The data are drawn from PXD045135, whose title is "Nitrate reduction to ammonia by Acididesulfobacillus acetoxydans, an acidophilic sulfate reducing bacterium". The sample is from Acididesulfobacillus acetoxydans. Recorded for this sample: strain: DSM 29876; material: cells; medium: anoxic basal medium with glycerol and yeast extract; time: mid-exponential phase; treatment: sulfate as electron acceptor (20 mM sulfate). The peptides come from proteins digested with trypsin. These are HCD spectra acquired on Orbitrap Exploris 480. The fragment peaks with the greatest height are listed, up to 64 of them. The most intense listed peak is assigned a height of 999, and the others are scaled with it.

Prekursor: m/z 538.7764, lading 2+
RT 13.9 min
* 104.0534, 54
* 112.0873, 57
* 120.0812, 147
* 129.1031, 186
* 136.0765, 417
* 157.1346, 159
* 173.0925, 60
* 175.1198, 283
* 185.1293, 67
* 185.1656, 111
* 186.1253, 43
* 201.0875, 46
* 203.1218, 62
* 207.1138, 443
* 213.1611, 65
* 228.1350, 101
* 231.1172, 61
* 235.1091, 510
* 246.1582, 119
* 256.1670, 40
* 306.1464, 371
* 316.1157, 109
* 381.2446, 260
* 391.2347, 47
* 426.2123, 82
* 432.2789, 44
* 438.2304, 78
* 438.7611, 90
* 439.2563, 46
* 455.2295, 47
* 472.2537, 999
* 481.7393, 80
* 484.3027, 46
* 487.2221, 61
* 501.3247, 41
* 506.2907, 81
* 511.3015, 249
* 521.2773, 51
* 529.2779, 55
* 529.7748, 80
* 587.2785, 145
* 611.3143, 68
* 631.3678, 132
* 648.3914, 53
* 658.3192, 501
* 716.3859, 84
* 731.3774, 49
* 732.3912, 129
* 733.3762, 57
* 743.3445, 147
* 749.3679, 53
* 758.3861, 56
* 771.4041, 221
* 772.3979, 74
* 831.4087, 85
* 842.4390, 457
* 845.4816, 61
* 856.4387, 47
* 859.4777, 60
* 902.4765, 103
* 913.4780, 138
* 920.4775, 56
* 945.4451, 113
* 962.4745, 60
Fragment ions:
175.12  y1 +R
246.16  y2 +A
472.25  y4 +PE
587.28  y5 +D
658.32  y6 +A
771.40  y7 +I
842.44  y8 +A
913.48  y9 +A
235.11  b2 +YA
306.15  b3 +A
455.23  y4-NH3
207.11  a2
529.77  precursor-H2O 2+
157.13  int(AI-CO)
173.09  int(EA-CO)
185.13  int(AI)
201.09  int(EA)
256.17  int(AAI)
112.09  Imm-R-NH3
136.08  Imm-Y
Proposed sequence: YAAIADPEAR
P(correct): 99%
Runners-up: n/a
Molecular formula: C47H73N13O16
Monoisotopic mass: 1075.5298 Da
Precursor error: +7.8 ppm
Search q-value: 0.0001
Taxon: Acididesulfobacillus acetoxydans
Neutral mass: 1075.538 Da